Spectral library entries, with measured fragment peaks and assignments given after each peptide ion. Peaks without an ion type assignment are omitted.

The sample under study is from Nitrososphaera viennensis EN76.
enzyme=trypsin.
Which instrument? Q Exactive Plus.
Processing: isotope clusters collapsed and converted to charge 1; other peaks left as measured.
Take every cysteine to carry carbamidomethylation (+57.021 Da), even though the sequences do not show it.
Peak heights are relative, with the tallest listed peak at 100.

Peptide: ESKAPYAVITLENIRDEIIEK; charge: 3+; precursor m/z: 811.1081
189.087 1 a2+
199.072 2 b2-H2O+
200.139 8 KA internal
216.134 10 SK internal
228.133 2 NI internal
233.128 11 PY-CO internal
258.144 10 y2-H2O+
261.124 8 PY internal
276.156 11 y2+
287.172 1 SKA internal
327.167 8 b3-H2O+
332.161 22 APY internal
345.179 8 b3+
388.217 2 a4+
389.239 10 y3+
398.203 50 b4-H2O+
416.214 36 b4+
431.229 20 PYAV internal
502.328 2 y4+
544.314 5 PYAVI internal
631.365 2 y5+
645.358 2 PYAVIT internal
658.315 1 b6-H2O+
805.106 2 p-H2O+++
805.430 5 p-NH3+++
842.974 2 y14++
902.507 2 y7+
1129.615 3 y9+
1258.661 9 y10+
1371.735 2 y11+
1472.805 20 y12+
1585.872 24 y13+
1684.973 2 y14+
1755.991 8 y15+
1919.058 3 y16+
2016.102 100 y17+
2087.136 20 y18+
Reliability: confident, 99%